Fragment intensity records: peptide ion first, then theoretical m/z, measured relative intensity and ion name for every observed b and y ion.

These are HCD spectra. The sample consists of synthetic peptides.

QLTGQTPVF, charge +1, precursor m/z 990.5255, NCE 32
242.150 = 28 "b2",
265.155 = 16 "y2",
343.198 = 27 "b3",
362.207 = 100 "y3",
400.219 = 31 "b4",
463.255 = 43 "y4",
528.278 = 20 "b5",
629.325 = 29 "b6",
749.383 = 4 "y7",
825.446 = 7 "b8"

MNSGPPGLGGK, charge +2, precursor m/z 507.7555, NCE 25
147.113 = 1 "y1",
204.134 = 3 "y2",
246.091 = 68 "b2",
261.156 = 12 "y3",
313.187 = 13 "y7++",
333.123 = 16 "b3",
341.698 = 1 "y8++",
374.240 = 2 "y4",
385.214 = 5 "y9++",
390.144 = 5 "b4",
431.261 = 6 "y5",
442.235 = 11 "y10++",
487.197 = 1 "b5",
528.314 = 18 "y6",
584.250 = 1 "b6",
625.367 = 67 "y7",
641.271 = 1 "b7",
682.388 = 45 "y8",
754.355 = 1 "b8",
769.420 = 100 "y9",
811.377 = 1 "b9",
868.398 = 1 "b10",
883.463 = 29 "y10"

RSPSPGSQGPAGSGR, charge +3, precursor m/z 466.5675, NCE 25
175.119 = 28 "y1",
272.646 = 85 "y6++",
291.653 = 8 "b6++",
301.156 = 33 "y7++",
335.169 = 10 "b7++",
376.194 = 46 "y4",
399.199 = 10 "b8++",
427.709 = 49 "b9++",
428.225 = 68 "b4",
485.739 = 11 "y11++",
544.284 = 100 "y6",
582.299 = 46 "b6",
601.305 = 96 "y7",
669.331 = 34 "b7",
797.390 = 32 "b8",
854.411 = 35 "b9"

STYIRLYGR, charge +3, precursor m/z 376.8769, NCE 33
175.119 = 9 "y1",
189.087 = 8 "b2",
232.140 = 4 "y2",
332.698 = 11 "y5++",
389.240 = 39 "y6++",
395.204 = 9 "y3",
470.772 = 100 "y7++",
508.288 = 17 "y4",
521.296 = 28 "y8++",
664.389 = 1 "y5"

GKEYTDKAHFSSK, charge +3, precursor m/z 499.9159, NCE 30
147.113 = 13 "y1",
186.124 = 42 "b2",
234.145 = 10 "y2",
303.156 = 13 "y5++",
315.166 = 16 "b3",
321.177 = 9 "y3",
338.674 = 6 "y6++",
402.722 = 19 "y7++",
447.222 = 4 "b8++",
460.235 = 4 "y8++",
468.245 = 17 "y4",
478.230 = 7 "b4",
510.759 = 24 "y9++",
515.751 = 7 "b9++",
579.277 = 3 "b5",
589.285 = 5 "b10++",
592.291 = 53 "y10++",
605.304 = 17 "y5",
632.801 = 6 "b11++",
656.812 = 100 "y11++",
676.341 = 27 "y6",
694.304 = 9 "b6",
804.436 = 12 "y7",
822.399 = 4 "b7",
893.436 = 3 "b8",
919.463 = 6 "y8",
1020.511 = 7 "y9"

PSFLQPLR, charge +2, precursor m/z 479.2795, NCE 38
175.119 = 75 "y1",
185.092 = 29 "b2",
332.160 = 15 "b3",
385.256 = 40 "y3",
513.314 = 25 "y4",
626.398 = 42 "y5",
773.467 = 52 "y6",
860.499 = 100 "y7"

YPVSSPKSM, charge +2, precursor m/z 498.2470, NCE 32
150.058 = 26 "y1",
237.090 = 42 "y2",
261.123 = 50 "b2",
360.192 = 10 "b3",
365.185 = 12 "y3",
416.715 = 87 "y8++",
423.721 = 4 "b8++",
447.224 = 4 "b4",
462.238 = 96 "y4",
534.256 = 6 "b5",
549.270 = 25 "y5",
631.309 = 1 "b6",
636.302 = 100 "y6",
735.371 = 64 "y7",
759.404 = 7 "b7",
832.423 = 31 "y8"

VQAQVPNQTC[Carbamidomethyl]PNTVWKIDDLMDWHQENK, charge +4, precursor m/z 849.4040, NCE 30
147.113 = 4 "y1",
228.134 = 100 "b2",
261.156 = 17 "y2",
299.171 = 65 "b3",
328.162 = 19 "y5++",
390.198 = 3 "y3",
421.201 = 4 "y6++",
427.230 = 59 "b4",
518.257 = 19 "y4",
526.298 = 42 "b5",
544.235 = 3 "y8++",
600.777 = 4 "y9++",
655.316 = 27 "y5",
658.290 = 3 "y10++",
757.028 = 4 "y18+++",
772.346 = 4 "y12++",
836.393 = 17 "y13++",
841.395 = 43 "y6",
929.433 = 14 "y14++",
956.422 = 25 "y7",
957.106 = 70 "y23+++",
978.967 = 3 "y15++",
990.129 = 8 "y24+++",
1029.491 = 4 "y16++",
1086.513 = 3 "y17++",
1087.463 = 18 "y8",
1126.531 = 18 "b10",
1135.039 = 54 "y18++",
1200.547 = 13 "y9",
1215.054 = 21 "y19++",
1265.578 = 23 "y20++",
1315.574 = 9 "y10",
1329.607 = 11 "y21++",
1386.629 = 8 "y22++",
1430.600 = 20 "y11",
1435.155 = 14 "y23++",
1543.685 = 14 "y12"

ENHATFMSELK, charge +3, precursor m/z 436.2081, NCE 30
147.113 = 69 "y1",
238.639 = 2 "y4++",
260.197 = 67 "y2",
304.160 = 4 "y5++",
381.152 = 13 "b3",
389.239 = 9 "y3",
452.189 = 13 "b4",
476.271 = 100 "y4",
553.237 = 21 "b5",
607.312 = 47 "y5",
700.305 = 9 "b6",
754.380 = 9 "y6"

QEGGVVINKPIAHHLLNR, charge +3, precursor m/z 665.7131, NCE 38
175.119 = 20 "y1",
258.108 = 10 "b2",
289.162 = 4 "y2",
315.130 = 2 "b3",
326.698 = 10 "y5++",
395.228 = 7 "y6++",
402.246 = 12 "y3",
430.746 = 9 "y7++",
515.330 = 30 "y4",
535.815 = 43 "y9++",
599.862 = 10 "y10++",
652.389 = 44 "y5",
656.883 = 9 "y11++",
713.425 = 8 "y12++",
762.960 = 4 "y13++",
789.448 = 31 "y6",
860.485 = 38 "y7",
973.569 = 16 "y8",
1070.622 = 100 "y9",
1198.717 = 9 "y10",
1312.760 = 12 "y11"